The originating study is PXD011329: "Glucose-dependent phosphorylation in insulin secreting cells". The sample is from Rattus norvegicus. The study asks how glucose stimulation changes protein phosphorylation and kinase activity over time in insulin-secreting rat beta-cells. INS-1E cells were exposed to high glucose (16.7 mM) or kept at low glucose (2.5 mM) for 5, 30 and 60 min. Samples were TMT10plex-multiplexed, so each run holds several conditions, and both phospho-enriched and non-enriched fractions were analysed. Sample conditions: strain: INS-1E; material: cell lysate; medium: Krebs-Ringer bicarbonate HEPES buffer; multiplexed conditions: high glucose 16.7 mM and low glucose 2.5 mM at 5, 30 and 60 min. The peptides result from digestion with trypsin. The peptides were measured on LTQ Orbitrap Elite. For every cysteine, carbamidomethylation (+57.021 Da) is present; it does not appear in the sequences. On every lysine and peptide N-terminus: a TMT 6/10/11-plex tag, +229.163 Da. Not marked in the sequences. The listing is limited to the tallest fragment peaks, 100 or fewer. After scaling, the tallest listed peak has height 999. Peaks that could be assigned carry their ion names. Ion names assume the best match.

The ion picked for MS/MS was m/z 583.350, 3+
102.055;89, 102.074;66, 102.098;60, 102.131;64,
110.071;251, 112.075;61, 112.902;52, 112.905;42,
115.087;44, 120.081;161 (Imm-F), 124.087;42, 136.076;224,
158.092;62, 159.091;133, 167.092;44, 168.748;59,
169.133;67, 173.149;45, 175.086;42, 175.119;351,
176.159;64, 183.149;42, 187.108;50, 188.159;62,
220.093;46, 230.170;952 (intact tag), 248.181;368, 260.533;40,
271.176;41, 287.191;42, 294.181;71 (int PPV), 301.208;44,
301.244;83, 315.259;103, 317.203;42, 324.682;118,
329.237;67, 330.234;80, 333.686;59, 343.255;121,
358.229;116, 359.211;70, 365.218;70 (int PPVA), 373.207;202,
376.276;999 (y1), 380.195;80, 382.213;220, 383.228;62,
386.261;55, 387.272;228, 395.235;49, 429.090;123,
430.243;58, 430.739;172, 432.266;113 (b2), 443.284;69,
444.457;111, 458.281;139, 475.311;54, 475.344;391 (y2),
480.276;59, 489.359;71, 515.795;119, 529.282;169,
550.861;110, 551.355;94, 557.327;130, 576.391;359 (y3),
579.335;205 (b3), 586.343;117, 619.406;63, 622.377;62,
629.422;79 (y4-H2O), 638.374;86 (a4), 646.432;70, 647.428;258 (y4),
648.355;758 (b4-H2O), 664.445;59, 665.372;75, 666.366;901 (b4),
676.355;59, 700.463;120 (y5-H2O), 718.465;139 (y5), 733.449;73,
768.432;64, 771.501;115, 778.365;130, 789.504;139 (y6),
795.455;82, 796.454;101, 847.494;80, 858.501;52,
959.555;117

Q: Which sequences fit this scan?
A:
  TTFSPPVAAATVK: 0.99

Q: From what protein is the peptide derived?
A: RAP1 GTPase activating protein 2 (Rap1gap2, A0A8I6AMZ1), residues 618 to 630; it is shared, with other genes numbering 1.